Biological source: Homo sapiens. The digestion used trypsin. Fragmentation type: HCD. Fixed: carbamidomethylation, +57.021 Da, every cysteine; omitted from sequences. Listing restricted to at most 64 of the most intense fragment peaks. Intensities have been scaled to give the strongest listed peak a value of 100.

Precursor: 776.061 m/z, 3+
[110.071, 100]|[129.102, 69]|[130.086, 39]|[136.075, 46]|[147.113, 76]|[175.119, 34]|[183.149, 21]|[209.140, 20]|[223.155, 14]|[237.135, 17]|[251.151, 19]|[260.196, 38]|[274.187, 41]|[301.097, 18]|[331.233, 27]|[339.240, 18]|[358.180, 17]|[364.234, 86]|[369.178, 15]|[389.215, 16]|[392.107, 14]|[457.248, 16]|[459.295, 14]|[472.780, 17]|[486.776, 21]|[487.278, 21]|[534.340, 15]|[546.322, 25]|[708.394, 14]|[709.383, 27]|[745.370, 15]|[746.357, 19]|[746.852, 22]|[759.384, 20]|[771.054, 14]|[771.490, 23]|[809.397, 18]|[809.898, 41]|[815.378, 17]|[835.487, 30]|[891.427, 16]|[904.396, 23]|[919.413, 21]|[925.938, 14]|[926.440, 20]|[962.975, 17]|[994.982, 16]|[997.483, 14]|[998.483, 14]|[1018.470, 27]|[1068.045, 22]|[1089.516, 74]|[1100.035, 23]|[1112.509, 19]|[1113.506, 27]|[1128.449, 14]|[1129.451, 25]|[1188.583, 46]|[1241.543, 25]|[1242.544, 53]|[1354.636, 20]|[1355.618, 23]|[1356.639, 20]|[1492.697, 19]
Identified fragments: 147.113 y1 +K | 260.196 y2 +L | 331.233 y3 +A | 459.295 y4 +Q | 546.322 y5 +S | 709.383 y6 +Y | 997.483 y8 +CQ | 1112.509 y9 +D | 1241.543 y10 +E | 1354.636 y11 +L | 746.357 y12++ +H | 339.240 b3 +KPL | 835.487 b7 | 486.776 b8++ +H | 745.370 b12++ | 809.397 b13++ +Q | 998.483 b16++ +YSQ | 129.102 y1-H2O | 130.086 y1-NH3 | 771.490 b7-CH4SO | 925.938 b15-NH3++ | 358.180 int(PLM[Oxidation]) | 457.248 int(PLM[Oxidation]V) | 487.278 int(VIHH) | 110.071 imm. H | 136.075 imm. Y | 746.852 y12++ iso1 | 926.440 b15-NH3++ iso1
Rank 1: KPLM[Oxidation]VIHHLEDCQYSQALK [99%]
Elemental formula: C102H164N28O30S2 | Share of listed intensity explained: 47% | Bond coverage: 13 of 18 | From protein: Anterior gradient protein 3 (AGR3, Q8TD06) | Organism: Homo sapiens | Measured neutral mass: 2325.161 Da | Order taken from the database: K1-L3, M4-H7